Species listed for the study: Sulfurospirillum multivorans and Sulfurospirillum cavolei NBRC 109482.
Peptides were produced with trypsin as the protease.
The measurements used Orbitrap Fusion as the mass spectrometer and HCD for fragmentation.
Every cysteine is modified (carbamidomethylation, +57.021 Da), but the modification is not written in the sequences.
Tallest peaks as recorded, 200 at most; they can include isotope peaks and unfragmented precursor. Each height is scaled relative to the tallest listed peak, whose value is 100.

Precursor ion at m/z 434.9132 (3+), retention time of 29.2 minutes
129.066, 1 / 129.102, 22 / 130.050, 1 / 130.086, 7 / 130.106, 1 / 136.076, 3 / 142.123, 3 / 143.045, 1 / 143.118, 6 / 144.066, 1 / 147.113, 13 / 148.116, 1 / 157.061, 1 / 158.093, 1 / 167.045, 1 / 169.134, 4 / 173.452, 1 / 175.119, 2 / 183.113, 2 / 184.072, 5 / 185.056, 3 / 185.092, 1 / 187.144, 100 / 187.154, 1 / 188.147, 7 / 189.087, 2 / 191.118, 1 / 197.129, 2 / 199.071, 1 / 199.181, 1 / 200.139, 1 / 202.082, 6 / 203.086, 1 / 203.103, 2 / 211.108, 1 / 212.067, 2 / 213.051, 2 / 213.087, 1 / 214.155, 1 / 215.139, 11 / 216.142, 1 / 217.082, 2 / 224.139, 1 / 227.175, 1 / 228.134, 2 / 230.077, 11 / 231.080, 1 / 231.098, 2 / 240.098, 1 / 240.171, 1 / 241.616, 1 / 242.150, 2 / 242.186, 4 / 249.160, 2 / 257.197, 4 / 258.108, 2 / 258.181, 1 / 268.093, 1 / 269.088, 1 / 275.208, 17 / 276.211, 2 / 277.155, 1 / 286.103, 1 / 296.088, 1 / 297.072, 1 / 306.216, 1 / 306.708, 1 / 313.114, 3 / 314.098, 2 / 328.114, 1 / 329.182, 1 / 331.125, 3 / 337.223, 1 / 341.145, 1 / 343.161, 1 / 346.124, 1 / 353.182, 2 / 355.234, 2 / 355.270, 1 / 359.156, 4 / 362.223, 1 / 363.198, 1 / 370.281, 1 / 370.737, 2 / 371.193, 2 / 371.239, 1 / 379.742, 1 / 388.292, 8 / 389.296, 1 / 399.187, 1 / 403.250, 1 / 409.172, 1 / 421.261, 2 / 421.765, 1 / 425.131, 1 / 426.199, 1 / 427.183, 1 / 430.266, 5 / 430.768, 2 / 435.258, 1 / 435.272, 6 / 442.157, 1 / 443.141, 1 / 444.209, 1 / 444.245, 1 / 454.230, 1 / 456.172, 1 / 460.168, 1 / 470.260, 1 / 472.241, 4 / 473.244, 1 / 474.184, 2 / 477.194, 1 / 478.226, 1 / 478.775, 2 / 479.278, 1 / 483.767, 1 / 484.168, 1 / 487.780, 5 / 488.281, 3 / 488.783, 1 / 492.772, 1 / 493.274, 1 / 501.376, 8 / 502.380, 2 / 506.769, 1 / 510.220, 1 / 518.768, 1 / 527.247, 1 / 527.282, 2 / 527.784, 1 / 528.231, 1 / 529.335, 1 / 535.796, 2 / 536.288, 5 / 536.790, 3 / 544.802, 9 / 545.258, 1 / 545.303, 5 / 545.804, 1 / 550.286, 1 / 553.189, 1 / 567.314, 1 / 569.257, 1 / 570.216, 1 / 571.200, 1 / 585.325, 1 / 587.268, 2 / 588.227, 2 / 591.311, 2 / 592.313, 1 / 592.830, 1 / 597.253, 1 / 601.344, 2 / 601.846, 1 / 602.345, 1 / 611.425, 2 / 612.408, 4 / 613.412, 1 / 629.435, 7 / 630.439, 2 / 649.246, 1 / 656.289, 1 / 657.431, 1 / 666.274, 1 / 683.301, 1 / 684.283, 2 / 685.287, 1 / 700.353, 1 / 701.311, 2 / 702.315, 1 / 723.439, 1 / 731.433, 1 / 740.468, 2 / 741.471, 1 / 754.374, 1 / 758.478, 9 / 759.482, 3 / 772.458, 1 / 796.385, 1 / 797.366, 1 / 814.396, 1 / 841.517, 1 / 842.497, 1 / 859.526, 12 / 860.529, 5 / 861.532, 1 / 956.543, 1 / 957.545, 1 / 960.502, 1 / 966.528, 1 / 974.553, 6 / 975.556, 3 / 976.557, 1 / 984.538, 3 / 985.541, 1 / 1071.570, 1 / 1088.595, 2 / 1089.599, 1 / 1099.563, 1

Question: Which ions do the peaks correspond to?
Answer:
ion	m/z
a2	187.144
y1-H2O	129.102
y2	275.208
y1	147.113
y7	859.526
ND internal	230.077
b2	215.139
y9++	544.802
y6	758.478
y3	388.292
y4	501.376
a2 isotope	188.147
y5	629.435
y1-NH3	130.086
y8	974.553
ND-CO internal	202.082
y9++ isotope	545.303
y8++	487.780
y7++	430.266
y7 isotope	860.529
y9-NH3++	536.288
y5-NH3	612.408
y2-H2O	257.197
IK internal	242.186
TEQL internal	472.241
TEQ internal	359.156
NDT-H2O internal	313.114
y6 isotope	759.482
y8++ isotope	488.281
y8 isotope	975.556
NDT internal	331.125
y9-NH3++ isotope	536.790
y6-H2O	740.468
EQL internal	371.193
LN internal	228.134
y7-H2O++	421.261
y10++	601.344
EQ internal	258.108
EQL-H2O internal	353.182
TE internal	231.098
y7++ isotope	430.768
DT-CO internal	189.087
DT internal	217.082
QL internal	242.150
y5 isotope	630.439
y8-H2O++	478.775
b2-H2O	197.129
y9-H2O++	535.796
DTEQ internal	474.184
y4 isotope	502.380
y6-H2O++	370.737
y2 isotope	276.211
TE-CO internal	203.103
QLI internal	355.234
y9	1088.595
y5-NH3++	306.708
TE-H2O internal	213.087
y2-NH3	258.181
DTE-H2O internal	328.114
y3 isotope	389.296
y5-NH3 isotope	613.412
b6-H2O	656.289
EQ-H2O internal	240.098
b4	444.209
NDTE internal	460.168
y10++ isotope	601.846
LND internal	343.161
DT-H2O internal	199.071
y8-H2O++ isotope	479.278
y9++ 2nd isotope	545.804
y1-H2O isotope	130.106
LI-CO internal	199.181
b5	545.258
y8-H2O	956.543
b5-H2O	527.247
y10-NH3++	592.830
y7-H2O	841.517
b2 isotope	216.142
QL-CO internal	214.155
TEQ-H2O internal	341.145
y7 2nd isotope	861.532
y9 isotope	1089.599
b3	329.182
ND internal isotope	231.080
y9-NH3	1071.570
y6++	379.742
LN-CO internal	200.139
TEQL internal isotope	473.244
y3-H2O	370.281
LI internal	227.175
y7-H2O++ isotope	421.765
DTE internal	346.124
y1 isotope	148.116
y6-H2O++ isotope	371.239
y8-H2O isotope	957.545
b4-NH3	427.183
y8++ 2nd isotope	488.783
y6-H2O isotope	741.471
b4-H2O	426.199
y7-NH3	842.497
LIK internal	355.270
y8 2nd isotope	976.557
b5-NH3	528.231
ND-CO internal isotope	203.086
y10++ 2nd isotope	602.345

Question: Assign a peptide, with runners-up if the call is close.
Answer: TLNDTEQLIKK, 0.99

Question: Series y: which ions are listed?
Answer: y1, y2, y3, y4, y5, y6, y7, y8, y9 and y10.

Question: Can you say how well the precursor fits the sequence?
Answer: The calculated m/z comes out at 434.9136, for an error of -1.0 ppm.